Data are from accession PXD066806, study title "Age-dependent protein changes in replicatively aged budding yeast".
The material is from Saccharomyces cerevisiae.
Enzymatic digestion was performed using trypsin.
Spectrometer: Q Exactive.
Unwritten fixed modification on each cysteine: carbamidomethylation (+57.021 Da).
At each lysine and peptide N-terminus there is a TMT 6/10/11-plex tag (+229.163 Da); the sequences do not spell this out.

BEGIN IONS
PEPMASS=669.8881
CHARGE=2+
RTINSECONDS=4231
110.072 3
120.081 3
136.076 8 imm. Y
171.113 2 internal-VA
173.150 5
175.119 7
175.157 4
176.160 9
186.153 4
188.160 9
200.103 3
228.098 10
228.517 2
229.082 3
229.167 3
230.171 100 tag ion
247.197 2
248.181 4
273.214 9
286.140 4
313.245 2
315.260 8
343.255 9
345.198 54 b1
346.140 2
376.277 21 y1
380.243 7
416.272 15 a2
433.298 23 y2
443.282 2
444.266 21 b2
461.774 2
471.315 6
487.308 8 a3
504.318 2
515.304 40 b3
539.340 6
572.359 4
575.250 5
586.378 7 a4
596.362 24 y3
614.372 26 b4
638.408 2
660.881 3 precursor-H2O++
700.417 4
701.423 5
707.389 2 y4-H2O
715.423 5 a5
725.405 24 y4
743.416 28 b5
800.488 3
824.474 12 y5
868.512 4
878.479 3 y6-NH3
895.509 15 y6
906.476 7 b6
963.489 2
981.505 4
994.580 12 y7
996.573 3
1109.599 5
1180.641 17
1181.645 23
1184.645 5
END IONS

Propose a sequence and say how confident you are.
DVAVEYGK (99%)

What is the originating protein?
Transaldolase (TAL1, P15019), residues 65 to 72.

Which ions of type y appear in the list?
y1, y2, y3, y4, y5, y6 and y7.

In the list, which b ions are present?
b1, b2, b3, b4, b5 and b6.